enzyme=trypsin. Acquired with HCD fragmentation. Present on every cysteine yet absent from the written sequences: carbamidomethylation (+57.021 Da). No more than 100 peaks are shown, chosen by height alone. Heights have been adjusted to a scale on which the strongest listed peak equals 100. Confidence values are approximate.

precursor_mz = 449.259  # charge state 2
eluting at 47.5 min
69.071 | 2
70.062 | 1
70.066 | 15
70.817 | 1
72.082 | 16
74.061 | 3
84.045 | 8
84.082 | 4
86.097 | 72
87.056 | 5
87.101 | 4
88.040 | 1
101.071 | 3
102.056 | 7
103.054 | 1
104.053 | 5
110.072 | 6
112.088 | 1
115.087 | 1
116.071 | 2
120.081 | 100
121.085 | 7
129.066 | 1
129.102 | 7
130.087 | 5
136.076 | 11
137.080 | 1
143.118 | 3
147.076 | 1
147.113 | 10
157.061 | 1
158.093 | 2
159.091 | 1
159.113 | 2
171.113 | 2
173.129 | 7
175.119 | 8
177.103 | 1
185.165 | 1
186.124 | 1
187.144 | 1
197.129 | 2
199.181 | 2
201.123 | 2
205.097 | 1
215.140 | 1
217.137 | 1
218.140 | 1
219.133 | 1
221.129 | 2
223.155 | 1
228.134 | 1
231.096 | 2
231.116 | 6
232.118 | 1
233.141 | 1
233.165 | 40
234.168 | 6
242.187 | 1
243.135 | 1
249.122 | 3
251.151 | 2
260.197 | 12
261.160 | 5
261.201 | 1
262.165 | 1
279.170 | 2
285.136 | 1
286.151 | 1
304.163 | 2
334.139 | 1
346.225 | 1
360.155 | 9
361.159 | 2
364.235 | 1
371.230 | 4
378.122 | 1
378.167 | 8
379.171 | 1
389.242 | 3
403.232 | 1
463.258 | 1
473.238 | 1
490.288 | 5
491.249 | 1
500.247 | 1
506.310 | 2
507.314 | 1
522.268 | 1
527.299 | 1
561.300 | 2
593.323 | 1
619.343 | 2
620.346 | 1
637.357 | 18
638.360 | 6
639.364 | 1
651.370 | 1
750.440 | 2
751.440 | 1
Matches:
1. FIFTEIK (almost certain)
Elemental formula: C45H68N8O11
Calculated monoisotopic mass: 896.5008 Da
Backbone bonds with an ion: 6 of 6
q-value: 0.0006
Observed mass: 896.503 Da
Order taken from the database: none
Explained peaks: Imm-F at 120.081; Imm-L/I at 86.097; a2 at 233.165; y5 at 637.357; y2 at 260.197; y1 at 147.113; int. FTE-H2O at 360.155; Imm-E-H2O at 84.045; int. FTE at 378.167; Imm-F M+1 at 121.085; y1-H2O at 129.102; Imm-E at 102.056; a2 M+1 at 234.168; y5 M+1 at 638.360; b2 at 261.160; y4 at 490.288; y1-NH3 at 130.087; Imm-K-NH3 at 84.082; Imm-L/I M+1 at 87.101; y3-H2O at 371.230; Imm-T at 74.061; int. FT at 249.122; y3 at 389.242; y6 at 750.440; int. TE at 231.096; int. FTE-H2O M+1 at 361.159; y5-H2O at 619.343; int. FT-CO at 221.129; y2 M+1 at 261.201; y2-H2O at 242.187; int. IFTE at 491.249; int. EI-CO at 215.140; y5 M+2 at 639.364; int. FTE M+1 at 379.171; y6 M+1 at 751.440; b2 M+1 at 262.165; y5-H2O M+1 at 620.346; int. EI at 243.135